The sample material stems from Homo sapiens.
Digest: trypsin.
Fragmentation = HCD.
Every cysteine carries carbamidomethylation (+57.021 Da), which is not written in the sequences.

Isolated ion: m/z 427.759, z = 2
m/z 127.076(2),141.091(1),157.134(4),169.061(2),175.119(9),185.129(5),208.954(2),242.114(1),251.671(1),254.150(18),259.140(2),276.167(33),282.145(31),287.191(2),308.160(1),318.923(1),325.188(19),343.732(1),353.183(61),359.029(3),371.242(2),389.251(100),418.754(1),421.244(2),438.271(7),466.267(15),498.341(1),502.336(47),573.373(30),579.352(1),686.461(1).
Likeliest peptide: (-17.03)-QGIALLTR, 99%
Modified residues: cyclisation to pyroglutamate on the N-terminus; Chemical formula: C38H67N11O11; Theoretical neutral mass: 853.5022 Da; Share of listed intensity explained: 96%; Backbone bonds with an ion: 6 of 7; Protein match: Sorting nexin-30 (SNX30, Q5VWJ9); Residues: 214-221; Neutral mass: 853.503 Da
Annotation:
y_1	175.119
y_2	276.167
y_3	389.251
y_4	502.336
y_4++	251.671
y_5	573.373
y_5++	287.191
y_6	686.461
y_6++	343.732
b_2	169.061
b_3	282.145
b_4	353.183
b_5	466.267
b_6	579.352
y_2-NH3	259.140
y_3-H2O	371.242
a_3	254.150
a_4	325.188
a_5	438.271
precursor-H2O++	418.754
int(IA-CO)	157.134
int(IA)	185.129